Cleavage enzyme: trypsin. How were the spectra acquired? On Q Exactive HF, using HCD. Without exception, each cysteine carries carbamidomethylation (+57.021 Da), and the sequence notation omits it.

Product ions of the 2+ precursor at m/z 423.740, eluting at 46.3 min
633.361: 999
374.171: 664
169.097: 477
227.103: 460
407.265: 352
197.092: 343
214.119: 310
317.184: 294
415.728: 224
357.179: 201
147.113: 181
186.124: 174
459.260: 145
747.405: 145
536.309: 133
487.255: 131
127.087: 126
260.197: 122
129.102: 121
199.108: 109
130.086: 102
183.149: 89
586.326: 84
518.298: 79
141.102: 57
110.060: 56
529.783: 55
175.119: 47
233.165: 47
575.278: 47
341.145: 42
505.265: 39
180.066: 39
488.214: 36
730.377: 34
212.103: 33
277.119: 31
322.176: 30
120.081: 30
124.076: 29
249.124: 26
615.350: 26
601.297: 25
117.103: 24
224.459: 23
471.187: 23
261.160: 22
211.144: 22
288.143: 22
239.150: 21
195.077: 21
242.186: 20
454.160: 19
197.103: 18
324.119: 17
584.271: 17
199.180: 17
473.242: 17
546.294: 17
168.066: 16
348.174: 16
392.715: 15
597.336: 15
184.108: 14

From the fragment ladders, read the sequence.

Neutral mass 845.465 Da (precursor m/z 423.740, 2+).

y series read C-terminus first; origin at water plus a proton (19.018):
y1 147.113: +128.095 = K
y2 260.197: +113.084 = L/I
y3 407.265: +147.068 = F
y4 536.309: +129.044 = E
y5 633.361: +97.052 = P
y6 747.405: +114.044 = N
Last y -> MH+ (whole peptide): 99.07 = V

Assigned peptide VNPEFLK, theoretical mass 845.465 Da. Telling L from I takes more than these masses.

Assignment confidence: 0.99
Annotated peaks:
633.361,y5
374.171,int(PEF)
227.103,int(PE)
407.265,y3
197.092,b2-NH3
214.119,b2
317.184,y5 2+
147.113,y1
186.124,a2
747.405,y6
536.309,y4
487.255,int(PEFL)
260.197,y2
129.102,y1-H2O
199.108,int(PE-CO)
130.086,y1-NH3
518.298,y4-H2O
233.165,int(FL-CO)
341.145,int(NPE)
488.214,int(NPEF)
730.377,y6-NH3
212.103,int(NP)
277.119,int(EF)
120.081,F immonium
249.124,int(EF-CO)
615.350,y5-H2O
261.160,int(FL)
242.186,y2-H2O
184.108,int(NP-CO)